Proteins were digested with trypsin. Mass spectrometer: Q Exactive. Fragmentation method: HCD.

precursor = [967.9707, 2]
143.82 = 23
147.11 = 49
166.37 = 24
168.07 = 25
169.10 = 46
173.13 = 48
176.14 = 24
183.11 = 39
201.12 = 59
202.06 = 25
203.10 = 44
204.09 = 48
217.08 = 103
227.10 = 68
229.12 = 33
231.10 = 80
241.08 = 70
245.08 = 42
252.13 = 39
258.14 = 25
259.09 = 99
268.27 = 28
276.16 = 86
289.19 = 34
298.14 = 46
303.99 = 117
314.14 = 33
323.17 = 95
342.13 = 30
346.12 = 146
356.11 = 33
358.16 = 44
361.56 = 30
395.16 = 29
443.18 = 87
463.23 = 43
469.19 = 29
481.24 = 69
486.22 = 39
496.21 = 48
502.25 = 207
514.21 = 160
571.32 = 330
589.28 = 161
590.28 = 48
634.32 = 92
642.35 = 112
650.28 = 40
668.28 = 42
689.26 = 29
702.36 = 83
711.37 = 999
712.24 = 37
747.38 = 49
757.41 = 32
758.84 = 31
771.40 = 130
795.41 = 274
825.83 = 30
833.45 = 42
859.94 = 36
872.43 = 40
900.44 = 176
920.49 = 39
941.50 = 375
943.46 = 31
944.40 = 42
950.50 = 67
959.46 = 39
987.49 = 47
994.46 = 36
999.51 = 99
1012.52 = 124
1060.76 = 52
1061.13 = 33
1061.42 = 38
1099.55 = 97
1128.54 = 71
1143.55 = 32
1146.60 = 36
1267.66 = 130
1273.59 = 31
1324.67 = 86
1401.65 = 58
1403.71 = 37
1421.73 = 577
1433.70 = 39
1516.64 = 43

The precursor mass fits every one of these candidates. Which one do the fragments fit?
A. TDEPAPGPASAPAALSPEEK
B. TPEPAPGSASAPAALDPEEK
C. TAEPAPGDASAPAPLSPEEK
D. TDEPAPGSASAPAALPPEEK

The answer is A, TDEPAPGPASAPAALSPEEK. A count of matched b and y ions gives 22 for A, 5 for B, 6 for C and 16 for D.

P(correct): 0.99
Annotated peaks: 147.11 (y1), 169.10 (int PA), 217.08 (b2), 227.10 (int EP), 231.10 (int EE-CO), 241.08 (int EE-H2O), 245.08 (int DE), 252.13 (int PGP), 258.14 (y2-H2O), 259.09 (int EE), 276.16 (y2), 298.14 (int EPA), 314.14 (int SPE), 323.17 (int PAPG), 342.13 (int DEP), 346.12 (b3), 443.18 (b4), 481.24 (int PGPASA), 486.22 (a5), 496.21 (b5-H2O), 502.25 (y4), 514.21 (b5), 589.28 (y5), 634.32 (y13++), 650.28 (b7-H2O), 668.28 (b7), 702.36 (y6), 711.37 (y15++), 795.41 (y17++), 859.94 (y18++), 941.50 (y9), 959.46 (precursor-NH3++), 994.46 (b11), 1012.52 (y10), 1099.55 (y11), 1267.66 (y13), 1324.67 (y14), 1403.71 (y15-H2O), 1421.73 (y15), 1433.70 (b16)
Likely interfering peptide: VTEGTIREEQEEDEEEVEEAPGQAAK, charge 3, m/z 968.11; its peaks: 201.12 (b2), 289.19 (y3), 571.32 (y6), 642.35 (y7), 771.40 (y8), 900.44 (y9), 999.51 (y10), 1401.65 (b12)